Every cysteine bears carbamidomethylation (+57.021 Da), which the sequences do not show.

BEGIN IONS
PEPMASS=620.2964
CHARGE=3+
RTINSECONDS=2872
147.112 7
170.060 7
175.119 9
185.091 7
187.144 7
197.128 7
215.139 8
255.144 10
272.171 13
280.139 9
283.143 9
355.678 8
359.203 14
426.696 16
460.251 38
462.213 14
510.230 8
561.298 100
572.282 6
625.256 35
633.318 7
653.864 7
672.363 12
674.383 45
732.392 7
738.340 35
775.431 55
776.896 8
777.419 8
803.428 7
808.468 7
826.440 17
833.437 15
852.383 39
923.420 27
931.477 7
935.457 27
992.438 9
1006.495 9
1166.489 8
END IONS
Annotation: 561.30 [y5+], 775.43 [y7+], 674.38 [y6+], 852.38 [b8+], 460.25 [y4+], 625.26 [b6+], 738.34 [b7+], 923.42 [b9+], 935.46 [y8+], 426.70 [b8++], 359.20 [y3+], 462.21 [b9++], 272.17 [y2+], 255.14 [y2-NH3+], 175.12 [y1+], 280.14 [b3+], 1006.50 [y9+], 215.14 [internal TL], 510.23 [b5+], 1166.49 [b11-H2O+], 187.14 [internal TL-CO], 197.13 [internal TL-H2O], 185.09 [internal SP]
ID: AAHTEDINACTLTTSPR selected as M+1
Probability correct: 90%
Modifications: only the fixed ones
Molecular formula: C75H124N24O29S
Calculated mass: 1856.8687 Da
Intensity explained: 78%
Bond coverage: 13 of 16
Protein match: RAF proto-oncogene serine/threonine-protein kinase (RAF1, P04049)
Precursor neutral mass: 1857.867 Da (M+1 peak)

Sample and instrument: Source species: Homo sapiens. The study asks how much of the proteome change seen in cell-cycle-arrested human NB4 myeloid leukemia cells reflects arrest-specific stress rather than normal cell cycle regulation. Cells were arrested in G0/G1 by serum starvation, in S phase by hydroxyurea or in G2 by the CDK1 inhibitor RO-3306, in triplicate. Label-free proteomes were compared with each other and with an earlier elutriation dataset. Conditions of this sample: strain: NB4; material: cells; medium: RPMI-1640; method: label-free nanoLC-MS/MS, Q Exactive, Top10 HCD. Peptides were produced with trypsin as the protease. Ion dissociation was performed by HCD.